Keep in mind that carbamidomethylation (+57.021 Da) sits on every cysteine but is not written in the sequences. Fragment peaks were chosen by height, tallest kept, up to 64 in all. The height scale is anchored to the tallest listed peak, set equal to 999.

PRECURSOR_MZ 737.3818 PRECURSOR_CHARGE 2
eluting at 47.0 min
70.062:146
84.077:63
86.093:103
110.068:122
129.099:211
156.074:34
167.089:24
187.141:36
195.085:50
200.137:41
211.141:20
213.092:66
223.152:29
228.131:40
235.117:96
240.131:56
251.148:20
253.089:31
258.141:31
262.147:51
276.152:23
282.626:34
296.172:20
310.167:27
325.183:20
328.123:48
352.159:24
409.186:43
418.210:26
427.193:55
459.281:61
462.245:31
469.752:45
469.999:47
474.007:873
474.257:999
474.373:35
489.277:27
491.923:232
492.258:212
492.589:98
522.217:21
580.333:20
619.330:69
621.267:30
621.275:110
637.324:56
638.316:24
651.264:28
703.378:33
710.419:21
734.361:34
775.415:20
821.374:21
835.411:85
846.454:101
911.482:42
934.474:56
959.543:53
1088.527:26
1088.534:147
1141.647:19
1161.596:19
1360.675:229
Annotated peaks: y2+ +EK = 276.152 | y4+ +MD = 522.217 | y5+ +E = 651.264 | y7+ +GI = 821.374 | y10+ +PGL = 1088.527 | y12++ +GK = 637.324 | y13+ +S = 1360.675 | b3+ +LSG = 258.141 | b8+ = 710.419 | b3-H2O+ = 240.131
Peptide: LSGKPGLGIEMDEK [fairly confident, 90%]
Modified residues: none
Error: -3.7 ppm
From protein: Mandelate racemase subfamily of enolase superfamily enzyme (CPM_1948, A0A1N5WW01)
Protein positions: 354-367
Residues whose order the peaks leave open: P5-L7, M11-D12, E13-K14

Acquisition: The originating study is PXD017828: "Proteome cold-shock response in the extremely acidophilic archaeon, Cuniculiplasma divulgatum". Organism: Cuniculiplasma divulgatum. Enzyme used for proteolysis: trypsin.